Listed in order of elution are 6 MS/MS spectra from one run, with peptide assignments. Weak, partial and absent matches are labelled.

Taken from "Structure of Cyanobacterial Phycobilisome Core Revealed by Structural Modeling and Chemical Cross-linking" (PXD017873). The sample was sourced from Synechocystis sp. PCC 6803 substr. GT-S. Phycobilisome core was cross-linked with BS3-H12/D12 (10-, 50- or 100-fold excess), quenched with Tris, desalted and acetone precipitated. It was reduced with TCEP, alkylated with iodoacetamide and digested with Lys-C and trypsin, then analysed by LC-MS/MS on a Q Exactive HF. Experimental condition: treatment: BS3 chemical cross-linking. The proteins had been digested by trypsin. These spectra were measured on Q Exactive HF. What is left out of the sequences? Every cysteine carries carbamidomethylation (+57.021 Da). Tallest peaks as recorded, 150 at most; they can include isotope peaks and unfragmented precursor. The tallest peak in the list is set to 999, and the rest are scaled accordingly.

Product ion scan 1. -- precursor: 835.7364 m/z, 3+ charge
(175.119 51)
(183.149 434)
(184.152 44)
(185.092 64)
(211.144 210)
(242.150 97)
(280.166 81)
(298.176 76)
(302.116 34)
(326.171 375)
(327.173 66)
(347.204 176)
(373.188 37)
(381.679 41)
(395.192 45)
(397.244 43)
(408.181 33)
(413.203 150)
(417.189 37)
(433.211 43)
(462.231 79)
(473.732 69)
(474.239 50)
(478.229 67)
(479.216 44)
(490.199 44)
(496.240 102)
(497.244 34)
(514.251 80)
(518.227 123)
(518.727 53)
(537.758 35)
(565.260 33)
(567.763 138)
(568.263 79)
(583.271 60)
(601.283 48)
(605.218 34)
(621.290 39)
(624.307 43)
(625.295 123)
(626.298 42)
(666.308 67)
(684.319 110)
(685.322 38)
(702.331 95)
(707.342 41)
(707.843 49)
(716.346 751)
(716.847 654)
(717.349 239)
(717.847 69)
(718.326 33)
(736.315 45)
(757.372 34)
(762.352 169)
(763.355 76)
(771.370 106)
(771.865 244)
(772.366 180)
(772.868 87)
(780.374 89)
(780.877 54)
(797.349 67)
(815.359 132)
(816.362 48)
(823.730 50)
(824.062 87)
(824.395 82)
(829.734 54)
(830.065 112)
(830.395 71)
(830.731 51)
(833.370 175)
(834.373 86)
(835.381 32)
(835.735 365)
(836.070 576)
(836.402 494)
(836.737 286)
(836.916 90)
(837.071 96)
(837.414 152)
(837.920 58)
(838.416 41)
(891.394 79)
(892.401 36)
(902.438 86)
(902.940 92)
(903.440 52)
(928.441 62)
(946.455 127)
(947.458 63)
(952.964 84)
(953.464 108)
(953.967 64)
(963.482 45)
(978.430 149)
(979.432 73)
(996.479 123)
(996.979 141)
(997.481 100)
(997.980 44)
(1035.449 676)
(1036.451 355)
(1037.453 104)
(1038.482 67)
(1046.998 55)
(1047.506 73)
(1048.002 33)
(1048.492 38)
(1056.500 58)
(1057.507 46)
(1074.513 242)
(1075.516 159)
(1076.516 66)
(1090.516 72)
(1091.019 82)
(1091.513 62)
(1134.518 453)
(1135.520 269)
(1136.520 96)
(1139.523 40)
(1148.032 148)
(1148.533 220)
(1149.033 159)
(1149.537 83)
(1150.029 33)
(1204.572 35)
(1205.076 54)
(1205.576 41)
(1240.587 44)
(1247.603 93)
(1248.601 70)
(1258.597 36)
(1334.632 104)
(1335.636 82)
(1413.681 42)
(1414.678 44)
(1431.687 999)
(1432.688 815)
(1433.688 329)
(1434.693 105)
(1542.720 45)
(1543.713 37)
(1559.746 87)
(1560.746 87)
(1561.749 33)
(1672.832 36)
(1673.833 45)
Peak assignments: 1431.687 = y13, 1432.688 = y13 13C, 716.346 = y13^2+, 1035.449 = y9, 716.847 = y13^2+ 13C, 836.070 = precursor^3+ 13C, 836.402 = precursor^3+ 13C2, 1134.518 = y10, 183.149 = a2, 326.171 = b3, 835.735 = precursor^3+, 1036.451 = y9 13C, 1433.688 = y13 13C2, 836.737 = precursor^3+ 13C3, 1135.520 = y10 13C, 771.865 = y14-NH3^2+, 1074.513 = b10, 717.349 = y13^2+ 13C2, 1148.533 = y21^2+ 13C, 211.144 = b2, 772.366 = y14-NH3^2+ 13C, 347.204 = y3, 833.370 = b8, 762.352 = y6, 1075.516 = b10 13C, 1149.033 = y21^2+ 13C2, 413.203 = b4, 978.430 = y8, 1148.032 = y21^2+, 996.979 = y18^2+ 13C, 567.763 = y10^2+, 815.359 = b8-H2O, 946.455 = b9, 996.479 = y18^2+, 518.227 = y9^2+, 625.295 = y5, 830.065 = precursor-NH3^3+, 684.319 = b7-H2O, 953.464 = y17^2+ 13C, 771.370 = y14-H2O^2+, 1434.693 = y13 13C3, 1334.632 = y12, 1037.453 = y9 13C2, 496.240 = b5-H2O, 997.481 = y18^2+ 13C2, 242.150 = LQ internal, 1136.520 = y10 13C2, 702.331 = b7, 1247.603 = y11, 902.940 = y16^2+ 13C, 780.374 = y14^2+, 1559.746 = y14, 1560.746 = y14 13C, 772.868 = y14-NH3^2+ 13C2, 834.373 = b8 13C, 902.438 = y16^2+, 952.964 = y17^2+, 1149.537 = y21^2+ 13C3, 1091.019 = y20^2+ 13C, 1335.636 = y12 13C, 514.251 = b5, 891.394 = y7, 568.263 = y10^2+ 13C, 462.231 = y4, 298.176 = a3, 763.355 = y6 13C, 979.432 = y8 13C, 1047.506 = y19^2+ 13C, 1090.516 = y20^2+, 830.395 = precursor-NH3^3+ 13C, 1248.601 = y11 13C, 717.847 = y13^2+ 13C3, 1038.482 = y19-NH3^2+, 327.173 = b3 13C, 1076.516 = b10 13C2, 185.092 = PS internal, 953.967 = y17^2+ 13C2, 947.458 = b9 13C, 1091.513 = y20^2+ 13C2, 928.441 = b9-H2O, 583.271 = b6-H2O, 1056.500 = b10-H2O, 1046.998 = y19^2+, 829.734 = precursor-H2O^3+, 1205.076 = y22^2+ 13C, 780.877 = y14^2+ 13C, 518.727 = y9^2+ 13C, 903.440 = y16^2+ 13C2, 175.119 = y1, 830.731 = precursor-NH3^3+ 13C2, 474.239 = TMLQ internal, 707.843 = y13-H2O^2+ 13C, 816.362 = b8-H2O 13C, 601.283 = b6, 1057.507 = b10-H2O 13C, 395.192 = b4-H2O, 1673.833 = y15 13C, 1542.720 = y14-NH3, 997.980 = y18^2+ 13C3, 184.152 = a2 13C, 1240.587 = b12-H2O, 1414.678 = y13-H2O 13C, 397.244 = PSIV internal, 624.307 = y11^2+, 433.211 = STML internal, 1413.681 = y13-H2O, 626.298 = y5 13C, 381.679 = y6^2+, 1205.576 = y22^2+ 13C2, 707.342 = y13-H2O^2+, 1139.523 = y21-NH3^2+, 685.322 = b7-H2O 13C, 1543.713 = y14-NH3 13C, 373.188 = MLQ internal, 1258.597 = b12, 892.401 = y7 13C, 1672.832 = y15, 1204.572 = y22^2+, 497.244 = b5-H2O 13C, 1561.749 = y14 13C2, 1048.002 = y19^2+ 13C2, 835.381 = b8 13C2
Suggested sequence: PLDSTSTMLQPSIVGSEHYDTAR (near certain, 99%)
Mods: none | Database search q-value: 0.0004 | Cleavage: one end was not made by the enzyme

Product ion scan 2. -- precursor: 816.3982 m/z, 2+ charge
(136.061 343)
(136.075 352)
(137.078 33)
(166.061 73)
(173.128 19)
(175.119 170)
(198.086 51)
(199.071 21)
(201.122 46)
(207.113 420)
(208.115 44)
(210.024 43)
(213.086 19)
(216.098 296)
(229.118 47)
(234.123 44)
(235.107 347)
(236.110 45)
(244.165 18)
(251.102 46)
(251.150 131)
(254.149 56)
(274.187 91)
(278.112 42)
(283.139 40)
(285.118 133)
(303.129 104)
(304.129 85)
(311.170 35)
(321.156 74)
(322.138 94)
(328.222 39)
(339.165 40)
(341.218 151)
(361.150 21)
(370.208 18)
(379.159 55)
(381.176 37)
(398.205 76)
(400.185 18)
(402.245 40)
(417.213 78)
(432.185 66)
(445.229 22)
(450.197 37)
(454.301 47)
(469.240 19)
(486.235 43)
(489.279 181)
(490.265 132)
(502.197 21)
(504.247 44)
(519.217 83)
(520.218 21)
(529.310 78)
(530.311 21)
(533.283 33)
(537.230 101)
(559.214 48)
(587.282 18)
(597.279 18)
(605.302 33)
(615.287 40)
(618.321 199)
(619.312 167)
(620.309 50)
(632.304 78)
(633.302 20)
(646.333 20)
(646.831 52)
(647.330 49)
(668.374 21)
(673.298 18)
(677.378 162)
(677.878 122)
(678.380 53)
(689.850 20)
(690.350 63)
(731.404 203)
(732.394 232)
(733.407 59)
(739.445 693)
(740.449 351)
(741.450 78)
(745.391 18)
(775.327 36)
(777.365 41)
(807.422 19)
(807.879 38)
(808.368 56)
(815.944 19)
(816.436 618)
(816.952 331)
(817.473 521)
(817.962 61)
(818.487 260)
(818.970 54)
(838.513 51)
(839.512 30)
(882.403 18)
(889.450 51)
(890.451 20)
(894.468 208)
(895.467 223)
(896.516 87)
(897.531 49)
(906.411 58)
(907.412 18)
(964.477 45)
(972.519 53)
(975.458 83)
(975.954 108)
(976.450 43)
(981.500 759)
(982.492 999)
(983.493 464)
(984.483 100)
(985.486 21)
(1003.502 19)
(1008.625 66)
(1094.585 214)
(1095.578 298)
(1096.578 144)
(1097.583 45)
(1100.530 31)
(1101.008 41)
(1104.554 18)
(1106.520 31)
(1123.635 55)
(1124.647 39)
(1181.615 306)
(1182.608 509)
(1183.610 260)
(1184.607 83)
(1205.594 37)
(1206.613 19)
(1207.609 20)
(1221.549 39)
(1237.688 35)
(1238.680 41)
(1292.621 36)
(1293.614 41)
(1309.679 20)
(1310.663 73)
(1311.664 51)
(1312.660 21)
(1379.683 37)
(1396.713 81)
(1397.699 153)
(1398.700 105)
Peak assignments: 982.492 = y8, 1182.608 = y10, 983.493 = y8 13C, 207.113 = a2, 136.075 = Imm-Y, 235.107 = b2, 1095.578 = y9, 216.098 = SQ internal, 1183.610 = y10 13C, 732.394 = y6, 895.467 = y7, 175.119 = y1, 619.312 = y5, 1397.699 = y12, 1096.578 = y9 13C, 285.118 = SQS-H2O internal, 490.265 = y4, 1398.700 = y12 13C, 303.129 = SQS internal, 537.230 = b5, 322.138 = b3, 274.187 = y2, 519.217 = b5-H2O, 1184.607 = y10 13C2, 632.304 = b6-H2O, 1310.663 = y11, 432.185 = b4-H2O, 690.350 = y12-H2O^2+, 646.831 = y11-H2O^2+, 1311.664 = y11 13C, 198.086 = SQ-H2O internal, 647.330 = y11-H2O^2+ 13C, 229.118 = Q(deam)V internal, 201.122 = SI internal, 1097.583 = y9 13C2, 964.477 = y8-H2O, 236.110 = b2 13C, 208.115 = a2 13C, 1293.614 = y11-NH3, 807.879 = precursor-NH3^2+, 1379.683 = y12-H2O, 450.197 = b4, 137.078 = Imm-Y 13C, 1312.660 = y11 13C2, 520.218 = b5-H2O 13C, 633.302 = b6-H2O 13C, 173.128 = SI-CO internal, 882.403 = b8-H2O
Suggested sequence: AYSQSISYLESQ(deam)VR (likely, 70%)

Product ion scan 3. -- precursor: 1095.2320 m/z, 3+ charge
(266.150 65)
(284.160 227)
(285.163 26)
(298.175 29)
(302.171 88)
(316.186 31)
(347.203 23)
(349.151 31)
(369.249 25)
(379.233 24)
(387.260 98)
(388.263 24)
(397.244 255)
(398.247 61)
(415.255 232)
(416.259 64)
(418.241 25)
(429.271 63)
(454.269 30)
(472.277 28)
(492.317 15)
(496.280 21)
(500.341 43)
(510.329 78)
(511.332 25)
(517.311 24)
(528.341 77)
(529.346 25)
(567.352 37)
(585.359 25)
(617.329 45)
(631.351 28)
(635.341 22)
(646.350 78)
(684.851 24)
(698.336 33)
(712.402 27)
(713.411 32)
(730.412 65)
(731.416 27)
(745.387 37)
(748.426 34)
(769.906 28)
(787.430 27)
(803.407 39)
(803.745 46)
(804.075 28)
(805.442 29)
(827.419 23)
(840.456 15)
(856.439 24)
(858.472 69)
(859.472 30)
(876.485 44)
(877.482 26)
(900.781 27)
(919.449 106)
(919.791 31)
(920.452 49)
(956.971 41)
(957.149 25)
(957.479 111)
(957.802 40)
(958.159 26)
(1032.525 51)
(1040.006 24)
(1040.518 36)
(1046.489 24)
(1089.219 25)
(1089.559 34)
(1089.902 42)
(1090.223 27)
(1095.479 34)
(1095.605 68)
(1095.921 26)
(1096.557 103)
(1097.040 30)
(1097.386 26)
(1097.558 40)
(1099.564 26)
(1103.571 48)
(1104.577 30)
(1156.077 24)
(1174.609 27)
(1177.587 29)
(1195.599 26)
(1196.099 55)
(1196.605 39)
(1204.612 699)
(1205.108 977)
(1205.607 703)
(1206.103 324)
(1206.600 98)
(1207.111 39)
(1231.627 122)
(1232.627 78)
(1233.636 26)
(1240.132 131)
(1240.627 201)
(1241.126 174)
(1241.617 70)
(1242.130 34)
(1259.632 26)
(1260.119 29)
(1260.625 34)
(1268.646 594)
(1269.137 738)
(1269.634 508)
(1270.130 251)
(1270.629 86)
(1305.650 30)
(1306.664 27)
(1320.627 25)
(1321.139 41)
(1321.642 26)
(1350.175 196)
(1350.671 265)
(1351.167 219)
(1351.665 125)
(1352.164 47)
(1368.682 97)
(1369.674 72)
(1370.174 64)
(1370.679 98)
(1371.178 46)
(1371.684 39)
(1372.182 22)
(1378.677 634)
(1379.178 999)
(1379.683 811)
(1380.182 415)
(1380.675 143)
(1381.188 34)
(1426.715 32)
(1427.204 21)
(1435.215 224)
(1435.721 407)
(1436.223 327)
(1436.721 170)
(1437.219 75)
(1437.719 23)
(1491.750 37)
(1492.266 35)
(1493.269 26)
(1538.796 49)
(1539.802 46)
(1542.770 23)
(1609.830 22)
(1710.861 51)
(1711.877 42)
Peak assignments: 1379.178 = y28^2+ 13C, 1205.108 = y24^2+ 13C, 1379.683 = y28^2+ 13C2, 1269.137 = y26^2+ 13C, 1205.607 = y24^2+ 13C2, 1204.612 = y24^2+, 1378.677 = y28^2+, 1268.646 = y26^2+, 1269.634 = y26^2+ 13C2, 1380.182 = y28^2+ 13C3, 1435.721 = y29^2+ 13C, 1436.223 = y29^2+ 13C2, 1206.103 = y24^2+ 13C3, 1350.671 = y27^2+ 13C, 397.244 = b4-H2O, 1270.130 = y26^2+ 13C3, 415.255 = b4, 284.160 = b3-H2O, 1435.215 = y29^2+, 1351.167 = y27^2+ 13C2, 1240.627 = y25^2+ 13C, 1350.175 = y27^2+, 1241.126 = y25^2+ 13C2, 1436.721 = y29^2+ 13C3, 1240.132 = y25^2+, 1351.665 = y27^2+ 13C3, 1231.627 = y25-NH3^2+, 387.260 = a4, 302.171 = b3, 510.329 = b5-H2O, 528.341 = b5, 1241.617 = y25^2+ 13C3, 858.472 = b9-H2O, 730.412 = b7-H2O, 416.259 = b4 13C, 429.271 = TTII internal, 398.247 = b4-H2O 13C, 1196.099 = y24-NH3^2+, 876.485 = b9, 500.341 = a5, 1089.902 = precursor-H2O^3+ 13C2, 1196.605 = y24-NH3^2+ 13C, 1491.750 = y30^2+, 567.352 = b6-H2O, 748.426 = b7, 1089.559 = precursor-H2O^3+ 13C, 1426.715 = y29-NH3^2+, 349.151 = GYGA internal, 316.186 = TTI internal, 859.472 = b9-H2O 13C, 805.442 = b8, 298.175 = TTI-H2O internal, 731.416 = b7-H2O 13C, 787.430 = b8-H2O, 285.163 = b3-H2O 13C, 1195.599 = y24-H2O^2+, 877.482 = b9 13C, 1259.632 = y26-H2O^2+, 529.346 = b5 13C, 585.359 = b6, 1089.219 = precursor-H2O^3+, 511.332 = b5-H2O 13C, 388.263 = a4 13C, 1156.077 = y23^2+
Suggested sequence: VTTIIGYGAPNKS(fo)DTAGIHGAALGTDEVAATRK (long shot, 15%) / VTTIIGYGAPNKSDTAGIHGAALGTDEVAAT(fo)RK (long shot, 10%) / VTTIIGYGAPNKSDTAGIHGAALGT(fo)DEVAATRK (long shot, 5%) / VTTIIGYGAPNKSDT(fo)AGIHGAALGTDEVAATRK (long shot, 5%)

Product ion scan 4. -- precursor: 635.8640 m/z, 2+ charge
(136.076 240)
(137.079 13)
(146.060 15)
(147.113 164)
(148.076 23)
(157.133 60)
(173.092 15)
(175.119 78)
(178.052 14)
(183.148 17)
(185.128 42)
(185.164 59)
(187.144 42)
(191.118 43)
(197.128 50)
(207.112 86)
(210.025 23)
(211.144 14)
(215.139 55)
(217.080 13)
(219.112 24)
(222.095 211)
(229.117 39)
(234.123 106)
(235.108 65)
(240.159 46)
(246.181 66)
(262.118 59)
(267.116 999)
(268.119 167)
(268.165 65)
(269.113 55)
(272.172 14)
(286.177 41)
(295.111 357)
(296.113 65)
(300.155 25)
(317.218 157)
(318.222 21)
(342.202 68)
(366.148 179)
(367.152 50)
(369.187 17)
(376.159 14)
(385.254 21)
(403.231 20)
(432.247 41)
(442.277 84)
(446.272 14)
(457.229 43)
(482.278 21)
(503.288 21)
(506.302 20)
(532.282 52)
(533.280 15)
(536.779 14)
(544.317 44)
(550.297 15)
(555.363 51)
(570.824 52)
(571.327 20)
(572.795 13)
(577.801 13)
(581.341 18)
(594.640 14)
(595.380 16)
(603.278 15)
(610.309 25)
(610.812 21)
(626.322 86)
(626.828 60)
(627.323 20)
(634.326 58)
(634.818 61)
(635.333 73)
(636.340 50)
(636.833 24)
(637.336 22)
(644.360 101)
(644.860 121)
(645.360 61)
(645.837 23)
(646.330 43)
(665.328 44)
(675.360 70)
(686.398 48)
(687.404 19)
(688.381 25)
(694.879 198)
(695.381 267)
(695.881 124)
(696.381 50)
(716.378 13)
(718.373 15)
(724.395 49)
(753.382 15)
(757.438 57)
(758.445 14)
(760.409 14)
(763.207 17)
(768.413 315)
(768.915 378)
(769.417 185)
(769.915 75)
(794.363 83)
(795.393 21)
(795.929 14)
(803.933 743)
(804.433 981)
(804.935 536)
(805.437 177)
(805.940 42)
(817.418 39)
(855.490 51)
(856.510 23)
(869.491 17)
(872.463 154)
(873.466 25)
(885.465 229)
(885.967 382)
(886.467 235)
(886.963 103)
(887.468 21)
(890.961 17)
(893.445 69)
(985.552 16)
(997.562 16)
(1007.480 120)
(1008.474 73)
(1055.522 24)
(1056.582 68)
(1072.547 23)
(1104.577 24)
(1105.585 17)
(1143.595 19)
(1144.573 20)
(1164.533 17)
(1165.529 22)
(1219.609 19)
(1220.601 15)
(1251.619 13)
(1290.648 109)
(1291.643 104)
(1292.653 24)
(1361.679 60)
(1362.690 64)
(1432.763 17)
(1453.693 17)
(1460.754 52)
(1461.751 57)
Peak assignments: 872.463 = y8, 442.277 = y4, 175.119 = y1, 1056.582 = y10, 268.165 = b3-H2O, 757.438 = y7, 215.139 = b2, 555.363 = y5, 197.128 = b2-H2O, 686.398 = y6, 187.144 = a2, 286.177 = b3, 873.466 = y8 13C, 687.404 = y6 13C, 985.552 = y9, 758.445 = y7 13C, 716.378 = b7
Suggested sequence: ITAIDAMIPIGR (very likely, 90%)
Mods: none | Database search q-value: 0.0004 | Cleavage: one end was not made by the enzyme

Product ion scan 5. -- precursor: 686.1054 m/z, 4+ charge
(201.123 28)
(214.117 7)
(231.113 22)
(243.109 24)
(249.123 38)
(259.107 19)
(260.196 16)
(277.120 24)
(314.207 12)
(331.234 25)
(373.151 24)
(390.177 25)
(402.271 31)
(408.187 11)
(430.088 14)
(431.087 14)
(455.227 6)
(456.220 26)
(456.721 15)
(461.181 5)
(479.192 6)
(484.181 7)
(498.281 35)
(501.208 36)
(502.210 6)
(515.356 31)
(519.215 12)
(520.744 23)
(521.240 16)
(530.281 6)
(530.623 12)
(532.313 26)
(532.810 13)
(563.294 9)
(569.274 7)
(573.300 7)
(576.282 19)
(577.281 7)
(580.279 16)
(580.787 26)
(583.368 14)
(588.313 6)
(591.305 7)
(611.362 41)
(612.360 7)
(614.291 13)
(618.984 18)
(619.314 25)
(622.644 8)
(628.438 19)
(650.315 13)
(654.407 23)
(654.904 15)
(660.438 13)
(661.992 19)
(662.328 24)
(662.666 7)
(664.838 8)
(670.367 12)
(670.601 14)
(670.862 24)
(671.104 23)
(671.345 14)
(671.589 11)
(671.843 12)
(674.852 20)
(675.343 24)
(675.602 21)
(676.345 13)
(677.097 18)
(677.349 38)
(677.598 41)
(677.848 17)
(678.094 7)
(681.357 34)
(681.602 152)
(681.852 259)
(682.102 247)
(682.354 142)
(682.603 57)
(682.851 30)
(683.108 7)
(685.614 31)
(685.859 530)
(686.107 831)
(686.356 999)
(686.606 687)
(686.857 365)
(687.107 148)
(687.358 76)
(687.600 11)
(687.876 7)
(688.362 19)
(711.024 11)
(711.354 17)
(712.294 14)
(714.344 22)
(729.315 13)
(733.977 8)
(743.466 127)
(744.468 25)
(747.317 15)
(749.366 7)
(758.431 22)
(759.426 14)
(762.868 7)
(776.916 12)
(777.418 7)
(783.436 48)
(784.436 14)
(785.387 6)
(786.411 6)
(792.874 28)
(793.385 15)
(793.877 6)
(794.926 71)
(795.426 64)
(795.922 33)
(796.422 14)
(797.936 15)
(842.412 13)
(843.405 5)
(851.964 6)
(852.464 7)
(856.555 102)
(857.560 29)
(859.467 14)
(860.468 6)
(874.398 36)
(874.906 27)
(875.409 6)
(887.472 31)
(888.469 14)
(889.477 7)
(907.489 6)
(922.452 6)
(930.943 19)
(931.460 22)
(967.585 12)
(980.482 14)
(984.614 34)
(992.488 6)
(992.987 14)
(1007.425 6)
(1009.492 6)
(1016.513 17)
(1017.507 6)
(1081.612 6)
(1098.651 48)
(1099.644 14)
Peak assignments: 686.356 = precursor^4+ 13C, 686.107 = precursor^4+, 686.606 = precursor^4+ 13C2, 686.857 = precursor^4+ 13C3, 681.852 = precursor-NH3^4+, 682.102 = precursor-NH3^4+ 13C, 681.602 = precursor-H2O^4+, 682.354 = precursor-NH3^4+ 13C2, 743.466 = y7, 856.555 = y8, 682.603 = precursor-NH3^4+ 13C3, 1098.651 = y10, 984.614 = y9, 402.271 = y4, 515.356 = y5, 857.560 = y8 13C, 331.234 = y3, 390.177 = FNQ internal, 744.468 = y7 13C, 628.438 = y6, 260.196 = y2, 314.207 = y3-NH3, 967.585 = y9-NH3, 687.876 = y12^2+, 1081.612 = y10-NH3
Suggested sequence: VAAMYEAFAQEREFNQLDIIAAIK (very likely, 90%)
Mods: none | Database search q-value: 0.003 | Cleavage: one end was not made by the enzyme

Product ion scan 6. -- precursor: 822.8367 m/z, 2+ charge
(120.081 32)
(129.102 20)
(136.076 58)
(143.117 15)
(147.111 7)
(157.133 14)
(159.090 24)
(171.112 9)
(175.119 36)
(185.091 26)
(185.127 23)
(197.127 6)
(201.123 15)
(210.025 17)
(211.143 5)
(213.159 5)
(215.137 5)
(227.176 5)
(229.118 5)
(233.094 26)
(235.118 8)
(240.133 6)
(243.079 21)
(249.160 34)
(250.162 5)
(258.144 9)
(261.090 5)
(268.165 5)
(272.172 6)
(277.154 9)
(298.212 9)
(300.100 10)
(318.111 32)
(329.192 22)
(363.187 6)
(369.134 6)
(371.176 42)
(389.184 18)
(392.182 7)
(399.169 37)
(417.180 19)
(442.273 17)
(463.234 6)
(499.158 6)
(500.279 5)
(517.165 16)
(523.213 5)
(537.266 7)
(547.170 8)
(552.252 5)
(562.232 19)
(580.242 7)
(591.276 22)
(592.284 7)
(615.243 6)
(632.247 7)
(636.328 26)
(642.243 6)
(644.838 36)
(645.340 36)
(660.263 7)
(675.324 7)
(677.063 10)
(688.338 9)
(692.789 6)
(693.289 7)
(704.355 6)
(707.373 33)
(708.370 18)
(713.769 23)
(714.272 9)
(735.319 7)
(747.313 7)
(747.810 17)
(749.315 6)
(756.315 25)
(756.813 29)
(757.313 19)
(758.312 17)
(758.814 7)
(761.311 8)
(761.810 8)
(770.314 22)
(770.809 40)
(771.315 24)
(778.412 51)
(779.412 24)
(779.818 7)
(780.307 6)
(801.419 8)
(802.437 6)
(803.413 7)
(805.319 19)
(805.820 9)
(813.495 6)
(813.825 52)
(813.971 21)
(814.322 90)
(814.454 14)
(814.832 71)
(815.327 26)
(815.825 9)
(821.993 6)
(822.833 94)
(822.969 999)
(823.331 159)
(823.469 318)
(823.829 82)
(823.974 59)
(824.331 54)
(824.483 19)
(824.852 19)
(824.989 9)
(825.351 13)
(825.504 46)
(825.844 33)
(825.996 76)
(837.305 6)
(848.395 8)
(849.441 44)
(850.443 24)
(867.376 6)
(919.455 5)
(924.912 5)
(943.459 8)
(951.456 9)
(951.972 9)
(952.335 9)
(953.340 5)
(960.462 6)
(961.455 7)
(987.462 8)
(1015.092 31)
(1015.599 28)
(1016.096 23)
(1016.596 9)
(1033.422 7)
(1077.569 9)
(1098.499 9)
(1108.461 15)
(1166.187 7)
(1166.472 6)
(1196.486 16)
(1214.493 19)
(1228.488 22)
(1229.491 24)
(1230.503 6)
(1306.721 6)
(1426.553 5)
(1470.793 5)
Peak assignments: 823.331 = precursor^2+ 13C, 822.833 = precursor^2+, 814.322 = precursor-NH3^2+, 823.829 = precursor^2+ 13C2, 136.076 = Imm-Y, 824.331 = precursor^2+ 13C3, 813.825 = precursor-H2O^2+, 399.169 = b4-H2O, 318.111 = b3, 233.094 = a2, 1229.491 = y10 13C, 1228.488 = y10, 243.079 = b2-H2O, 417.180 = b4, 562.232 = b5-H2O, 389.184 = a4, 201.123 = y2-H2O, 300.100 = b3-H2O, 258.144 = y3-H2O, 952.335 = y8, 580.242 = b5, 675.324 = b6-H2O, 1230.503 = y10 13C2, 363.187 = y4, 953.340 = y8 13C, 261.090 = b2, 523.213 = y5, 1426.553 = b12
Suggested sequence: EMGVYLDYICSGLS, carrying a potassium ion in place of a proton (+37.956 Da) at an undetermined site (toss-up, 40%)